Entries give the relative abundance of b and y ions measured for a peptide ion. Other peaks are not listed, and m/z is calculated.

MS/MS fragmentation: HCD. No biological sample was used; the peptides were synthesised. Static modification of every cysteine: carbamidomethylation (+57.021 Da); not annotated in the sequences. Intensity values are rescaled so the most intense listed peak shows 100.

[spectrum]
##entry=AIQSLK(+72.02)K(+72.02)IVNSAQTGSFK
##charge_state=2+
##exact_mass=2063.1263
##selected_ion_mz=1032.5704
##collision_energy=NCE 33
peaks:
	pic 147.113 intensité 31 <y1>
	pic 185.128 intensité 21 <b2>
	pic 294.181 intensité 22 <y2>
	pic 313.187 intensité 29 <b3>
	pic 381.213 intensité 16 <y3>
	pic 400.219 intensité 34 <b4>
	pic 438.235 intensité 37 <y4>
	pic 539.282 intensité 46 <y5>
	pic 667.341 intensité 26 <y6>
	pic 738.378 intensité 26 <y7>
	pic 825.410 intensité 37 <y8>
	pic 913.535 intensité 32 <b7>
	pic 939.453 intensité 90 <y9>
	pic 1038.521 intensité 100 <y10>
	pic 1151.605 intensité 98 <y11>
	pic 1351.722 intensité 55 <y12>
	pic 1551.838 intensité 46 <y13>

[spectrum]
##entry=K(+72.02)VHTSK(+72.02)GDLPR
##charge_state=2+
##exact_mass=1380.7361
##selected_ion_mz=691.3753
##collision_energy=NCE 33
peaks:
	pic 175.119 intensité 18 <y1>
	pic 272.172 intensité 19 <y2>
	pic 300.192 intensité 9 <b2>
	pic 385.256 intensité 64 <y3>
	pic 437.251 intensité 44 <b3>
	pic 500.283 intensité 2 <y4>
	pic 538.298 intensité 11 <b4>
	pic 541.783 intensité 90 <y9²⁺>
	pic 557.304 intensité 15 <y5>
	pic 591.317 intensité 9 <y10²⁺>
	pic 625.330 intensité 3 <b5>
	pic 757.420 intensité 15 <y6>
	pic 825.446 intensité 3 <b6>
	pic 844.452 intensité 59 <y7>
	pic 945.500 intensité 100 <y8>
	pic 997.495 intensité 23 <b8>
	pic 1082.559 intensité 71 <y9>
	pic 1110.579 intensité 7 <b9>
	pic 1181.627 intensité 5 <y10>

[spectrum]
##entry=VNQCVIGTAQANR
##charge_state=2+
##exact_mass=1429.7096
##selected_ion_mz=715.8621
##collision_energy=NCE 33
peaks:
	pic 175.119 intensité 17 <y1>
	pic 214.119 intensité 14 <b2>
	pic 289.162 intensité 5 <y2>
	pic 342.177 intensité 17 <b3>
	pic 360.199 intensité 10 <y3>
	pic 488.258 intensité 8 <y4>
	pic 502.208 intensité 11 <b4>
	pic 559.295 intensité 14 <y5>
	pic 601.276 intensité 6 <b5>
	pic 660.342 intensité 14 <y6>
	pic 717.364 intensité 100 <y7>
	pic 830.448 intensité 98 <y8>
	pic 929.516 intensité 42 <y9>
	pic 1071.525 intensité 2 <b10>
	pic 1089.547 intensité 47 <y10>
	pic 1217.606 intensité 11 <y11>

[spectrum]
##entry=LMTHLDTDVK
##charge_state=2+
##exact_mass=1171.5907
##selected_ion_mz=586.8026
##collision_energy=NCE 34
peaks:
	pic 147.113 intensité 100 <y1>
	pic 245.132 intensité 17 <b2>
	pic 246.181 intensité 54 <y2>
	pic 346.180 intensité 4 <b3>
	pic 414.217 intensité 11 <y7²⁺>
	pic 462.256 intensité 11 <y4>
	pic 464.740 intensité 13 <y8²⁺>
	pic 483.238 intensité 9 <b4>
	pic 577.283 intensité 11 <y5>
	pic 596.323 intensité 5 <b5>
	pic 690.367 intensité 19 <y6>
	pic 711.349 intensité 7 <b6>
	pic 827.426 intensité 14 <y7>
	pic 927.424 intensité 22 <b8>
	pic 928.473 intensité 15 <y8>

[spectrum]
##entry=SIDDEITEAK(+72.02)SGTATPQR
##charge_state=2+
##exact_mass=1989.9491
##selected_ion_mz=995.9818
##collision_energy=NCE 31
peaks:
	pic 175.119 intensité 93 <y1>
	pic 201.123 intensité 29 <b2>
	pic 303.178 intensité 4 <y2>
	pic 316.150 intensité 15 <b3>
	pic 400.230 intensité 87 <y3>
	pic 501.278 intensité 35 <y4>
	pic 560.220 intensité 19 <b5>
	pic 572.315 intensité 26 <y5>
	pic 673.304 intensité 10 <b6>
	pic 673.363 intensité 5 <y6>
	pic 716.376 intensité 2 <y13²⁺>
	pic 730.384 intensité 33 <y7>
	pic 774.352 intensité 14 <b7>
	pic 817.416 intensité 72 <y8>
	pic 838.410 intensité 1 <y15²⁺>
	pic 903.394 intensité 4 <b8>
	pic 974.431 intensité 5 <b9>
	pic 1017.532 intensité 53 <y9>
	pic 1088.569 intensité 49 <y10>
	pic 1217.612 intensité 36 <y11>
	pic 1318.660 intensité 100 <y12>
	pic 1431.744 intensité 20 <y13>
	pic 1560.786 intensité 1 <y14>
	pic 1675.813 intensité 1 <y15>

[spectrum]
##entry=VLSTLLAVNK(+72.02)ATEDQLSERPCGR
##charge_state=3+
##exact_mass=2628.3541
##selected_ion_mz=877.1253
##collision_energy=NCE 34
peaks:
	pic 175.119 intensité 33 <y1>
	pic 213.160 intensité 100 <b2>
	pic 232.140 intensité 7 <y2>
	pic 300.192 intensité 16 <b3>
	pic 387.687 intensité 4 <y6²⁺>
	pic 401.239 intensité 19 <b4>
	pic 514.324 intensité 32 <b5>
	pic 627.408 intensité 4 <b6>
	pic 698.445 intensité 6 <b7>
	pic 1001.984 intensité 5 <y17²⁺>

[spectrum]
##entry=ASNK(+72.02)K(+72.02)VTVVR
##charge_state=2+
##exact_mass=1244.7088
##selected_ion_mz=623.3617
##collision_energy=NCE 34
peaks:
	pic 159.076 intensité 9 <b2>
	pic 175.119 intensité 56 <y1>
	pic 273.119 intensité 9 <b3>
	pic 274.187 intensité 18 <y2>
	pic 373.256 intensité 15 <y3>
	pic 473.235 intensité 20 <b4>
	pic 474.303 intensité 58 <y4>
	pic 487.306 intensité 16 <y7²⁺>
	pic 573.372 intensité 87 <y5>
	pic 673.352 intensité 10 <b5>
	pic 773.488 intensité 100 <y6>
	pic 973.604 intensité 32 <y7>
	pic 1087.647 intensité 15 <y8>

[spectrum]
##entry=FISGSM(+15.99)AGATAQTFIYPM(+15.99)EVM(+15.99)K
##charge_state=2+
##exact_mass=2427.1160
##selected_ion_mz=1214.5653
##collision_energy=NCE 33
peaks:
	pic 261.160 intensité 13 <b2>
	pic 294.148 intensité 27 <y2>
	pic 766.347 intensité 100 <y6>
	pic 767.339 intensité 16 <b8>
	pic 929.411 intensité 42 <y7>

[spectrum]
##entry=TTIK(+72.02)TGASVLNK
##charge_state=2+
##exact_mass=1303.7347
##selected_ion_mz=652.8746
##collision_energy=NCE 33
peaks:
	pic 147.113 intensité 11 <y1>
	pic 203.103 intensité 34 <b2>
	pic 261.156 intensité 44 <y2>
	pic 316.187 intensité 2 <b3>
	pic 316.192 intensité 2 <y6²⁺>
	pic 374.240 intensité 29 <y3>
	pic 473.308 intensité 10 <y4>
	pic 495.285 intensité 9 <y9²⁺>
	pic 516.303 intensité 6 <b4>
	pic 551.827 intensité 8 <y10²⁺>
	pic 560.340 intensité 14 <y5>
	pic 631.377 intensité 7 <y6>
	pic 688.399 intensité 52 <y7>
	pic 745.409 intensité 3 <b7>
	pic 789.446 intensité 100 <y8>
	pic 989.563 intensité 71 <y9>
	pic 1102.647 intensité 23 <y10>